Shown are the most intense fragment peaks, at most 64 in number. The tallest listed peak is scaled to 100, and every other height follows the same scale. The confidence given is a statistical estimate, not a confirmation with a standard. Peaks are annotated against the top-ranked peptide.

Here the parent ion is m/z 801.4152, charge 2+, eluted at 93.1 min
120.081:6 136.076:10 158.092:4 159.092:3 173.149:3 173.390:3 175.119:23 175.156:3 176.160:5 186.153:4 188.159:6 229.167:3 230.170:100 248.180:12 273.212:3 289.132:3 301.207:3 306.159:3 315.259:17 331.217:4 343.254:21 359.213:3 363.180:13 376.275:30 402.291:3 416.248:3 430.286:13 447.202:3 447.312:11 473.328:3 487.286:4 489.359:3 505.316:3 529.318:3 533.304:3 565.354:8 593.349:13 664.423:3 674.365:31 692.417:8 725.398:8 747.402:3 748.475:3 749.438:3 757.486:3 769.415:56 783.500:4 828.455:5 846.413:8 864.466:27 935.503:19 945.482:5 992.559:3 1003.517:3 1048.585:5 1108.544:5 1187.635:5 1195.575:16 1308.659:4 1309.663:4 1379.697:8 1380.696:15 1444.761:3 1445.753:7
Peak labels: y1 at 175.119 | y2 at 306.159 | b1 at 343.254 | b2 at 430.286 | b3 at 593.349 | b4 at 692.417 | b5 at 749.438 | b6 at 864.466 | b7 at 935.503 | b8 at 1048.585 | y1-17 at 158.092 | y2-17 at 289.132 | y6-64 at 674.365 | y8-64 at 846.413 | y9-64 at 945.482 | y10-64 at 1108.544 | y11-64 at 1195.575 | a1 at 315.259 | a2 at 402.291 | a3 at 565.354 | a4 at 664.423 | prec-64(2+) at 769.415 | Y immonium at 136.076 | cleaved tag at 230.170
Best match: [TMT6plex]-LSYVGDAITM[Oxidation]MR [0.99]
Mods: a TMT 6/10/11-plex tag on the N-terminus and oxidation on M10; Theoretical neutral mass: 1600.8156 Da; Mass error: +0.2 ppm; Intensity explained: 65%; Bonds covered: 10 of 11

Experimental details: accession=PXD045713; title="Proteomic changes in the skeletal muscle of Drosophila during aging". The specimen is from Drosophila melanogaster. Sample details: run type: fraction series; strain: w1118; material: thorax (skeletal muscle), male; mixed conditions: age 1 week and 8 weeks; fraction: 8. Digestion was done with trypsin. MS2 spectra: HCD, acquired on Orbitrap Fusion.